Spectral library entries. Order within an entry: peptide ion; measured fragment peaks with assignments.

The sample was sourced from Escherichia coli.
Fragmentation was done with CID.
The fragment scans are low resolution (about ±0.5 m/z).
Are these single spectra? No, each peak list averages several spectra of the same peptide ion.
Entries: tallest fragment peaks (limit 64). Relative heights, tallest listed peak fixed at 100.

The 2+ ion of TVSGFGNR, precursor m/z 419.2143
	157.30 : 1
	173.10 : 20 <a2>
	174.20 : 1
	175.30 : 3 <y1>
	201.00 : 18 <b2>
	288.00 : 2
	319.20 : 3 <y6^2>
	346.30 : 4 <y3>
	384.30 : 1
	389.50 : 1
	398.30 : 2
	401.30 : 3
	402.30 : 2
	410.40 : 45 <precursor-H2O^2>
	411.50 : 2
	464.10 : 1
	474.10 : 2
	491.40 : 1
	493.40 : 3 <y4>
	550.20 : 5 <y5>
	637.20 : 100 <y6>
	638.20 : 19 <y6 iso1>
Estimated confidence: very high

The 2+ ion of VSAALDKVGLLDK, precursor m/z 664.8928
	230.10 : 6 <a3>
	240.20 : 7 <b3-H2O>
	262.10 : 14 <y2>
	301.20 : 6 <a4>
	325.10 : 6
	343.10 : 7
	375.30 : 13 <y3>
	440.10 : 9
	442.30 : 7 <b5>
	480.20 : 6
	488.30 : 6 <y4>
	501.00 : 9 <y9^2>
	536.50 : 34 <y10^2>
	539.20 : 8 <b6-H2O>
	540.20 : 8
	545.30 : 43 <y5>
	546.30 : 8 <y5 iso1>
	556.60 : 42
	557.40 : 15
	572.00 : 92 <y11^2>
	576.30 : 7
	606.30 : 8
	615.40 : 71 <y12^2>
	620.50 : 7
	626.30 : 13 <y6-H2O>
	632.30 : 6
	637.70 : 22
	638.50 : 7
	644.40 : 35 <y6>
	645.30 : 10 <y6 iso1>
	646.40 : 16
	647.40 : 15
	652.40 : 7
	653.30 : 8
	656.00 : 100 <precursor-H2O^2>
	685.40 : 6 <b7>
	766.40 : 8 <b8-H2O>
	772.40 : 51 <y7>
	773.40 : 17 <y7 iso1>
	782.00 : 8
	784.40 : 24 <b8>
	785.40 : 7 <b8 iso1>
	788.40 : 14
	789.40 : 7
	841.50 : 6 <b9>
	869.50 : 7 <y8-H2O>
	873.60 : 11
	887.40 : 68 <y8>
	888.40 : 22 <y8 iso1>
	954.40 : 14 <b10>
	955.60 : 6 <b10 iso1>
	974.50 : 13
	975.40 : 6
	1000.40 : 42 <y9>
	1001.60 : 17 <y9 iso1>
	1067.50 : 15 <b11>
	1068.50 : 6 <b11 iso1>
	1071.50 : 13 <y10>
	1072.50 : 7 <y10 iso1>
	1142.60 : 9 <y11>
	1182.40 : 26 <b12>
	1183.60 : 11 <b12 iso1>
	1289.60 : 10
	1290.70 : 6
Estimated confidence: very high

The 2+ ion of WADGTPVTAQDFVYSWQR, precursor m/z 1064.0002
	489.30 : 10 <y3>
	513.20 : 13 <b5-H2O>
	514.30 : 5 <b5-H2O iso1>
	531.30 : 9 <b5>
	576.30 : 28 <y4>
	577.40 : 9 <y4 iso1>
	612.40 : 5
	709.40 : 12 <b7-H2O>
	719.40 : 6
	721.20 : 10 <y5-H2O>
	727.20 : 7 <b7>
	739.40 : 64 <y5>
	740.50 : 27 <y5 iso1>
	741.40 : 8
	790.50 : 9
	799.00 : 34 <y13^2>
	800.10 : 10
	805.40 : 6
	810.50 : 6 <b8-H2O>
	838.50 : 24 <y6>
	839.40 : 10 <y6 iso1>
	879.10 : 6
	881.50 : 9 <b9-H2O>
	882.70 : 10
	918.40 : 6
	926.90 : 9
	985.50 : 30 <y7>
	986.40 : 20 <y7 iso1>
	987.80 : 9
	1009.50 : 6 <b10-H2O>
	1027.40 : 8 <b10>
	1032.70 : 6
	1037.40 : 12
	1042.00 : 11
	1046.10 : 36
	1047.70 : 11
	1100.40 : 23 <y8>
	1101.40 : 19 <y8 iso1>
	1103.40 : 6
	1142.40 : 9 <b11>
	1228.40 : 38 <y9>
	1229.50 : 30 <y9 iso1>
	1230.40 : 13
	1271.70 : 5 <b12-H2O>
	1299.60 : 35 <y10>
	1300.60 : 26 <y10 iso1>
	1301.60 : 10
	1370.60 : 11 <b13-H2O>
	1371.40 : 6 <b13-H2O iso1>
	1388.50 : 9 <b13>
	1389.40 : 7 <b13 iso1>
	1400.50 : 62 <y11>
	1401.50 : 50 <y11 iso1>
	1402.70 : 19
	1499.70 : 5 <y12>
	1500.60 : 6 <y12 iso1>
	1533.80 : 6 <b14-H2O>
	1551.50 : 6 <b14>
	1552.30 : 6 <b14 iso1>
	1596.60 : 100 <y13>
	1597.70 : 91 <y13 iso1>
	1598.70 : 34
	1624.00 : 7
	1628.80 : 7
Estimated confidence: very high

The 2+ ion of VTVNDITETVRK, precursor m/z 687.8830
	282.10 : 9 <b3-H2O>
	303.20 : 8 <y2>
	329.10 : 10
	375.30 : 8
	412.20 : 7
	481.50 : 9 <y8^2>
	503.30 : 37 <y4>
	504.50 : 10
	511.20 : 9 <b5-H2O>
	525.10 : 9
	529.00 : 17 <b5>
	530.10 : 8
	538.60 : 35 <y9^2>
	579.40 : 15
	580.30 : 6
	588.10 : 100 <y10^2>
	589.20 : 12
	605.40 : 13
	606.30 : 10
	607.20 : 8
	615.00 : 18
	624.30 : 15 <b6-H2O>
	625.00 : 11
	629.90 : 10
	631.00 : 10
	632.30 : 25 <y5>
	635.80 : 9
	638.50 : 49 <y11^2>
	639.60 : 9
	642.40 : 13 <b6>
	643.80 : 9
	652.90 : 24
	661.20 : 14
	662.30 : 6
	665.30 : 11
	666.20 : 12
	667.30 : 8
	669.60 : 23
	670.50 : 19
	671.50 : 15
	674.30 : 8
	677.30 : 24
	679.30 : 86 <precursor-H2O^2>
	680.50 : 12
	715.40 : 8 <y6-H2O or a7>
	718.30 : 10
	733.30 : 88 <y6>
	734.50 : 30
	735.40 : 7
	737.50 : 9
	829.50 : 6 <y7-NH3>
	846.40 : 65 <y7>
	847.70 : 30
	854.20 : 6 <b8-H2O>
	961.40 : 28 <y8>
	962.50 : 14 <y8 iso1>
	1058.50 : 11 <y9-NH3>
	1075.60 : 41 <y9>
	1076.90 : 18
	1157.70 : 7 <y10-NH3>
	1174.80 : 22 <y10>
	1175.60 : 9
	1228.70 : 17 <b11>
	1229.70 : 7 <b11 iso1>
Estimated confidence: very high